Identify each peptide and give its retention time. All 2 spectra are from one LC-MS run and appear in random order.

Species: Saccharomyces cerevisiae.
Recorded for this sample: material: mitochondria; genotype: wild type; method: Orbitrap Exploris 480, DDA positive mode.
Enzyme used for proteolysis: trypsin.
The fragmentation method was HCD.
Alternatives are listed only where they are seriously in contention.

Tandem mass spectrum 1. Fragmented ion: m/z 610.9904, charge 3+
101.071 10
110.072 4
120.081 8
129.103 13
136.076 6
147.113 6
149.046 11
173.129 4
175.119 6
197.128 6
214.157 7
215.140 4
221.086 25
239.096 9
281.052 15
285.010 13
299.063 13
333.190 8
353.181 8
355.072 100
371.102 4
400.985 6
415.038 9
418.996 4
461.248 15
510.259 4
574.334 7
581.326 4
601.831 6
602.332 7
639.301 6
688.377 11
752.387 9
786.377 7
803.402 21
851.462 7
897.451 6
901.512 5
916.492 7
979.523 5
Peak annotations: y1 (175.119); y3 (333.190); y4 (461.248); y5 (574.334); y6 (688.377); y7 (803.402); y8 (916.492); y15++ (851.462); y7-NH3 (786.377); b5-H2O (581.326); a2 (215.140); Q immonium (101.071)
Peptide candidates:
* ELKDLQSTLDNIQSAR (confident, 99%)
RT: 50.7 min

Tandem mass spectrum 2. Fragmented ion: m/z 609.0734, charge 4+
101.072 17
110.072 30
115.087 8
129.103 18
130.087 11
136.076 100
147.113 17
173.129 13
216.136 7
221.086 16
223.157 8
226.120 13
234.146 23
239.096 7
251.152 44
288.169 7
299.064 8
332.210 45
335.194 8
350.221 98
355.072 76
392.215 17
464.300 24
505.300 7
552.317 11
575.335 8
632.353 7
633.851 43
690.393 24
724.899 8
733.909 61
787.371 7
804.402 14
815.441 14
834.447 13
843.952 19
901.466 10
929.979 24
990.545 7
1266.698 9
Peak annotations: y1 (147.113); y2 (234.146); y3 (335.194); y4 (392.215); y5 (505.300); y8 (834.447); y9 (990.545); y10++ (552.317); y11 (1266.698); y11++ (633.851); y12++ (690.393); y13++ (733.909); y14++ (815.441); y15++ (843.952); y16++ (901.466); y17++ (929.979); b2 (251.152); b3 (350.221); b5 (575.335); b5++ (288.169); b6 (632.353); b8 (804.402); y1-H2O (129.103); y1-NH3 (130.087); y2-H2O (216.136); y13-H2O++ (724.899); b3-H2O (332.210); b8-NH3 (787.371); a2 (223.157); internal-PQ (226.120); Q immonium (101.072); H immonium (110.072); Y immonium (136.076)
Peptide candidates:
* HLVPQGN[+0.9840]GYSLYIRPTMIGTSK (confident, 99%)
RT: 50.1 min